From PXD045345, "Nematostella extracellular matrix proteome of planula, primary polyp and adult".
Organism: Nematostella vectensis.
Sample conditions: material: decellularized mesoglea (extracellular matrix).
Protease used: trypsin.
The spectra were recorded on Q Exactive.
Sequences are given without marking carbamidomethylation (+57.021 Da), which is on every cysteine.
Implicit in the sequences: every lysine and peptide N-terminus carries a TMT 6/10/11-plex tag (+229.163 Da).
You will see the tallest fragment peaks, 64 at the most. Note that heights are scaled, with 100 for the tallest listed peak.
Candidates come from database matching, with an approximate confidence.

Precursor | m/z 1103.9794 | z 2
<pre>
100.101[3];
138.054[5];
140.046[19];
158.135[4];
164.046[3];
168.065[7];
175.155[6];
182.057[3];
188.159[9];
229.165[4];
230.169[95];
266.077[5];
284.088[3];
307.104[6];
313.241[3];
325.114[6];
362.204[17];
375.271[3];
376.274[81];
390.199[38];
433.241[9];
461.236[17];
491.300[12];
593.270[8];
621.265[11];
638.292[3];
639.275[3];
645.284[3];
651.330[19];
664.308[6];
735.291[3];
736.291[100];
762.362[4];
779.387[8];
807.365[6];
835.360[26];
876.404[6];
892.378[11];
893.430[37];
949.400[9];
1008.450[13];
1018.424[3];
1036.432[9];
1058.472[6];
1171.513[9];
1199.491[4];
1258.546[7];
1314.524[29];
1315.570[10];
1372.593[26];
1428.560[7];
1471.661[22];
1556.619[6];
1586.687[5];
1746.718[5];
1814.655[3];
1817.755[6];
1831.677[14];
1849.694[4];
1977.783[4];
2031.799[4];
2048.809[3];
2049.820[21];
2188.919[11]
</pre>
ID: CACDVGGSYDNQCDK
P(correct): 99%
Modifications: only the fixed ones
Molecular formula: C82[13C]8H141N23[15N]2O33S3
Explained intensity: 82%
Bond coverage: 14 of 14
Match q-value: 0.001
Protein match: Laminin subunit beta-1 (NEMVEDRAFT_v1g187372, A7S9X8)
Location: 492-506
Protein's organism: Nematostella vectensis
Order not fixed by the main ion series: none
Interpreted peaks:
<pre>
100.101[3] (?);
138.054[5] (?);
140.046[19] (?);
158.135[4] (?);
164.046[3] (?);
168.065[7] (?);
175.155[6] (?);
182.057[3] (?);
188.159[9] (?);
229.165[4] (?);
230.169[95] (tag ion);
266.077[5] (?);
284.088[3] (?);
307.104[6] (?);
313.241[3] (?);
325.114[6] (?);
362.204[17] (a1);
375.271[3] (?);
376.274[81] (y1);
390.199[38] (b1);
433.241[9] (a2);
461.236[17] (b2);
491.300[12] (y2);
593.270[8] (a3);
621.265[11] (b3);
638.292[3] (?);
639.275[3] (?);
645.284[3] (?);
651.330[19] (y3);
664.308[6] (?);
735.291[3] (?);
736.291[100] (b4);
762.362[4] (y4-NH3);
779.387[8] (y4);
807.365[6] (a5);
835.360[26] (b5);
876.404[6] (y5-NH3);
892.378[11] (b6);
893.430[37] (y5);
949.400[9] (b7);
1008.450[13] (y6);
1018.424[3] (b8-H2O);
1036.432[9] (b8);
1058.472[6] (?);
1171.513[9] (y7);
1199.491[4] (b9);
1258.546[7] (y8);
1314.524[29] (b10);
1315.570[10] (y9);
1372.593[26] (y10);
1428.560[7] (b11);
1471.661[22] (y11);
1556.619[6] (b12);
1586.687[5] (y12);
1746.718[5] (y13);
1814.655[3] (b14-NH3);
1817.755[6] (y14);
1831.677[14] (b14);
1849.694[4] (?);
1977.783[4] (?);
2031.799[4] (?);
2048.809[3] (?);
2049.820[21] (?);
2188.919[11] (?)
</pre>